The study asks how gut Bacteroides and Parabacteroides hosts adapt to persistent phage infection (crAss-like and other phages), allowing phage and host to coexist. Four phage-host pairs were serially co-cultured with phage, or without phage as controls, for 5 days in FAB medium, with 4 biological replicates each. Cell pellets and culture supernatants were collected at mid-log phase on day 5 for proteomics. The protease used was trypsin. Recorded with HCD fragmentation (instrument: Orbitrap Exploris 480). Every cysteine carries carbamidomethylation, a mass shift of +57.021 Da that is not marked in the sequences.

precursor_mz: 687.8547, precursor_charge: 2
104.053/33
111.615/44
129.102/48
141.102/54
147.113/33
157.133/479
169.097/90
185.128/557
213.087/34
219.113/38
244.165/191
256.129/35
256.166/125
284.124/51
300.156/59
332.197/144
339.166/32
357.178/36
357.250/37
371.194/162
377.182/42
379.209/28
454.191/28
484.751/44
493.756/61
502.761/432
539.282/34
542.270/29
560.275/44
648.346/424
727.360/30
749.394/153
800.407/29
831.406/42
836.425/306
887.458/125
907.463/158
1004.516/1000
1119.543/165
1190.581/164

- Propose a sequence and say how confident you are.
  ALADPASTPATFGR, probability 99%

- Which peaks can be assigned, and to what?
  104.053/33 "unassigned"
111.615/44 "unassigned"
129.102/48 "unassigned"
141.102/54 "int PA-CO"
147.113/33 "unassigned"
157.133/479 "a2"
169.097/90 "int PA"
185.128/557 "b2"
213.087/34 "int DP"
219.113/38 "unassigned"
244.165/191 "unassigned"
256.129/35 "int PAS"
256.166/125 "b3"
284.124/51 "int ADP"
300.156/59 "int LAD"
332.197/144 "unassigned"
339.166/32 "unassigned"
357.178/36 "int PAST"
357.250/37 "unassigned"
371.194/162 "b4"
377.182/42 "int ATFG"
379.209/28 "y3"
454.191/28 "unassigned"
484.751/44 "unassigned"
493.756/61 "y10-H2O++"
502.761/432 "y10++"
539.282/34 "b6"
542.270/29 "unassigned"
560.275/44 "y11++"
648.346/424 "y6"
727.360/30 "b8"
749.394/153 "y7"
800.407/29 "unassigned"
831.406/42 "unassigned"
836.425/306 "y8"
887.458/125 "unassigned"
907.463/158 "y9"
1004.516/1000 "y10"
1119.543/165 "y11"
1190.581/164 "y12"

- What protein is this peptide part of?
  Riboflavin biosynthesis protein RibBA (ribBA, Q8A528, Bacteroides thetaiotaomicron), residues 113 to 126; it is shared, with other genes numbering 1.

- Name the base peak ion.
  At m/z 1004.516: y10, corresponding to the last 10 residues (PASTPATFGR), charge 1+.

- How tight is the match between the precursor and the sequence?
  The m/z should be 687.8542 in theory, so the error is +0.7 ppm.

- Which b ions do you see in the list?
  b2, b3, b4, b6 and b8.